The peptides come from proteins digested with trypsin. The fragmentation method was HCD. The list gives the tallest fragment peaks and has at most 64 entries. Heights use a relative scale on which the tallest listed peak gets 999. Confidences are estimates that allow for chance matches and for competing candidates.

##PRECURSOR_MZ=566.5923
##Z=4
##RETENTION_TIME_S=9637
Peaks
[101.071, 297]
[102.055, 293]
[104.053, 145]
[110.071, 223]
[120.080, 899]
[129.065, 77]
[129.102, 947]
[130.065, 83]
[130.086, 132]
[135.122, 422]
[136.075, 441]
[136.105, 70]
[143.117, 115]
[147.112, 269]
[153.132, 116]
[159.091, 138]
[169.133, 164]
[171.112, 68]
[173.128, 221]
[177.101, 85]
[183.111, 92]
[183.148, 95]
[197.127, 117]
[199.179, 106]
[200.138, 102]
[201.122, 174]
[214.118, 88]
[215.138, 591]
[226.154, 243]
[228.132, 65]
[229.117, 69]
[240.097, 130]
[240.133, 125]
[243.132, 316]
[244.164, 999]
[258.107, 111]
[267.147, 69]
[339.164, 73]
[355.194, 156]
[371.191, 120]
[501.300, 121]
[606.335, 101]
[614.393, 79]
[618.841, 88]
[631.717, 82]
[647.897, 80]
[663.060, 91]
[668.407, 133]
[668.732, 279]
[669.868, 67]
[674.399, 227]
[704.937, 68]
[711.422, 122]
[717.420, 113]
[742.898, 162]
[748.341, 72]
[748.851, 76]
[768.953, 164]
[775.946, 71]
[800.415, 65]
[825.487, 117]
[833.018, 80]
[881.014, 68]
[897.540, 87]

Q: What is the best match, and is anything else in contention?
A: LEQVEKELLRVAQILKEPK
Reliability: 0.99

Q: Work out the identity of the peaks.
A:
ion	m/z
imm. Q	101.071
imm. E	102.055
y1-H2O+	129.102
y1-NH3+	130.086
y1+	147.112
a2+	215.138
y2-H2O+	226.154
b2+	243.132
y2+	244.164
y3-H2O+	355.194
b3+	371.191
y4+	501.300
y5+	614.393
y16+++	631.717
y17+++	674.399
y18+++	717.420
b14++	825.487
y14++	833.018
y15++	897.540

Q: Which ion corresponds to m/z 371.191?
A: Ion: b3+. m/z: 371.191. Corresponds to the first 3 residues (LEQ), charge 1+.

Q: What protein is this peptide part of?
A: ATP synthase peripheral stalk subunit OSCP, mitochondrial (ATP5PO, P48047), residues 55 to 73.

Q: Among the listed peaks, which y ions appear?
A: y1, y2, y4, y5, y14, y15, y16, y17 and y18.